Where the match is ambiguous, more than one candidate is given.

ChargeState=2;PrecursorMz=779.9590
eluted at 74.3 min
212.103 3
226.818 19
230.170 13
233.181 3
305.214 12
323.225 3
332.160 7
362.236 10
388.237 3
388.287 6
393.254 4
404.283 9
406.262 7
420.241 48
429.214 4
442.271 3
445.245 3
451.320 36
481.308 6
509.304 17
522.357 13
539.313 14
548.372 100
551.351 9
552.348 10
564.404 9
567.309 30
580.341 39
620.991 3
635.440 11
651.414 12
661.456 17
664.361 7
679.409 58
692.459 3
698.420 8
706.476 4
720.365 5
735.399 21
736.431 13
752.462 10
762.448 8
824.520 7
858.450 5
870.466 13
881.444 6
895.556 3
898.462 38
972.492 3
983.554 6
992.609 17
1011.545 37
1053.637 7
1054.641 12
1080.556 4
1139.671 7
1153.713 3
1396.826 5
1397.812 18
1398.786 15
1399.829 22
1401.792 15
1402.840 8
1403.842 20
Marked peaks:
  548.372 y(2)
  420.241 b(1)
  898.462 b(5)
  1011.545 b(6)
  451.320 y(1)
  567.309 b(2)
  735.399 b(4)
  992.609 y(6)
  661.456 y(3)
  539.313 a(2)
  870.466 a(5)
  305.214 intact tag
  824.520 y(4)
  1139.671 y(7)
  664.361 b(3)
  332.160 internal-PAY
  983.554 a(6)
  445.245 internal-PAYL
  895.556 y(5)
Possible peptides:
1) (tmtpro)-DFPAYLPK(tmtpro) (99%)
Modified residues: a TMTpro tag on the N-terminus and a TMTpro tag on K8
Elemental formula: C63[13C]14H117N11[15N]4O18
Monoisotopic mass: 1557.9052 Da
Mass error: -1.1 ppm
Protein match: Octaprenyl diphosphate synthase (ispB, Q6MQB9)
Position in protein: 15-22
Species: Bdellovibrio bacteriovorus
Measured neutral mass: 1557.903 Da

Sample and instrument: The sample was obtained from Bdellovibrio bacteriovorus HD100. Sample details: strain: HD100 and K-12 MG1655; material: cell pellet; genotype: wild type; medium: Ca/HEPES buffer. Digestion protease: trypsin. The spectra were recorded on Orbitrap Fusion Lumos.